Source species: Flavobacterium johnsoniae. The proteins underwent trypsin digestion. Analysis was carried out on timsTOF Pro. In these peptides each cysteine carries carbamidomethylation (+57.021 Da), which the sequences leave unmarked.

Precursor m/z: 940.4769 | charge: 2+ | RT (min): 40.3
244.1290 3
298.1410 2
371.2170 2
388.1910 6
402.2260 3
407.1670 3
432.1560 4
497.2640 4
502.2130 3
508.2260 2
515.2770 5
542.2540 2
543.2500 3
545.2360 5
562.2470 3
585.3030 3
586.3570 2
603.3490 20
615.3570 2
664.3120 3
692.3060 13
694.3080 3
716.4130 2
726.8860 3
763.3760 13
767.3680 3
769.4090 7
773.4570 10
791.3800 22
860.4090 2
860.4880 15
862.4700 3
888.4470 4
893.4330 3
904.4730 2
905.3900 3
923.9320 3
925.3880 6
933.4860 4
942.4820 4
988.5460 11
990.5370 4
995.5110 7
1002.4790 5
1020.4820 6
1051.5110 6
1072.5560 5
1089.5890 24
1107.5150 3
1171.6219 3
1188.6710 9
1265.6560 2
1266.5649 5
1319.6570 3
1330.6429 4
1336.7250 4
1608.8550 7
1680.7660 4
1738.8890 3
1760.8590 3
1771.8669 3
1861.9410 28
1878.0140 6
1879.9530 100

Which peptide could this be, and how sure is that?
#1 AAELCFVTQSGLSQQIK - 0.98

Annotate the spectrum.
a3 at 244.1290, int(CFVT) at 508.2260, b5 at 545.2360, y5 at 603.3490, a6 at 664.3120, b6 at 692.3060, y7 at 773.4570, b7 at 791.3800, y8 at 860.4880, y9 at 988.5460, b9-18 at 1002.4790, b9 at 1020.4820, y10-17 at 1072.5560, y10 at 1089.5890, b10 at 1107.5150, y11-17 at 1171.6219, y11 at 1188.6710, y14 at 1608.8550